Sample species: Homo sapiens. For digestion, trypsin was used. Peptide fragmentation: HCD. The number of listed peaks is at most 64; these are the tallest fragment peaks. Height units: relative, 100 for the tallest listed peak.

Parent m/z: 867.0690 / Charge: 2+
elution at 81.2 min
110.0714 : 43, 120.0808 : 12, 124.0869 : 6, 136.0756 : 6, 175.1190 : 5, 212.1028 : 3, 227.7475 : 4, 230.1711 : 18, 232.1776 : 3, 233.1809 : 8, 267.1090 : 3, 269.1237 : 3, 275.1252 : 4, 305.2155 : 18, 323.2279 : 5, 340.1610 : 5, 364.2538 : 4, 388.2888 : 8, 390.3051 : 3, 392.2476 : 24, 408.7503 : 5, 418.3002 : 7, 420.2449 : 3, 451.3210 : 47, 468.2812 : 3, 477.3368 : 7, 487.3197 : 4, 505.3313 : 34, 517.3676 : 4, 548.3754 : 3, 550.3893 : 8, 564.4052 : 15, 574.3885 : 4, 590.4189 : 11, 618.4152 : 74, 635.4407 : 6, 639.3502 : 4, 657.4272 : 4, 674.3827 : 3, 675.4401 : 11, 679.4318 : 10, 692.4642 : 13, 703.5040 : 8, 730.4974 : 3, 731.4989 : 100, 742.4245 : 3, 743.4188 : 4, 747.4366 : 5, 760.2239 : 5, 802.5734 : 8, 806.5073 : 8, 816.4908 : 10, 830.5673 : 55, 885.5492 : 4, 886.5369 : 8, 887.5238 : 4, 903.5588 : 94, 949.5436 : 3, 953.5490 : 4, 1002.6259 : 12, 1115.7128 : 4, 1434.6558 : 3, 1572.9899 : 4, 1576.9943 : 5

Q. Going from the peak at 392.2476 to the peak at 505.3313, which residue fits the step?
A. Observed 113.0837, residue mass 113.0841, matched to leucine or isoleucine (L/I).

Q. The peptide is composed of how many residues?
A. Length: 11 residues.

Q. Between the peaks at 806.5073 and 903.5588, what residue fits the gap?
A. The gap equals 97.0515 and corresponds to proline (P), which has a residue mass of 97.0528.

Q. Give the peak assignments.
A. 451.3210 = y1 +K[TMTpro], 564.4052 = y2 +L, 635.4407 = y3 +A, 692.4642 = y4 +G, 806.5073 = y5 +N, 903.5588 = y6 +P, 1002.6259 = y7 +V, 1115.7128 = y8 +L, 392.2476 = b1 +[TMTpro]-S, 505.3313 = b2 +L, 618.4152 = b3 +L, 731.4989 = b4 +L, 830.5673 = b5 +V, 675.4401 = y4-NH3, 886.5369 = y6-NH3, 487.3197 = b2-H2O, 364.2538 = a1, 477.3368 = a2, 590.4189 = a3, 703.5040 = a4, 802.5734 = a5, 212.1028 = internal PN, 269.1237 = internal PNG, 340.1610 = internal PNGA, 305.2155 = cleaved tag

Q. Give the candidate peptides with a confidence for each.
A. [TMTpro]-SLLLVPNGALK[TMTpro]
Confidence: 0.90

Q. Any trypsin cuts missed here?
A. None.

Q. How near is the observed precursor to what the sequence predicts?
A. The m/z calculates to 867.0627, so the error is +7.3 ppm.

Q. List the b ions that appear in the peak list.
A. b1, b2, b3, b4 and b5.